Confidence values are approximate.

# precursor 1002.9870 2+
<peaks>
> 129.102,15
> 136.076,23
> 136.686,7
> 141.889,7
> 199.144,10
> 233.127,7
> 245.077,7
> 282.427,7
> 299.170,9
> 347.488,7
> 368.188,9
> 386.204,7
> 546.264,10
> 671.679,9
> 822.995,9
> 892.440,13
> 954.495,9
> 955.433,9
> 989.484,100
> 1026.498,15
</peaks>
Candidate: AINSIADETTPPEFLAC[Carbamidomethyl]R
Posterior probability: 60%
Precursor neutral mass: 2003.959 Da
Assignments:
- internal-DE, 245.077
- b3, 299.170
- b4-H2O, 368.188
- b4, 386.204
- y7, 892.440
- y8, 989.484

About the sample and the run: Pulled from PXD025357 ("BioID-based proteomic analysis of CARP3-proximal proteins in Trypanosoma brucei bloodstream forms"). Sample organism: Trypanosoma brucei. Conditions of this sample: material: cells; time: bloodstream form. The digestion used trypsin. Acquisition was done on Q Exactive. Fragment m/z values are singly charged equivalents where a charge could be assigned, and as recorded otherwise.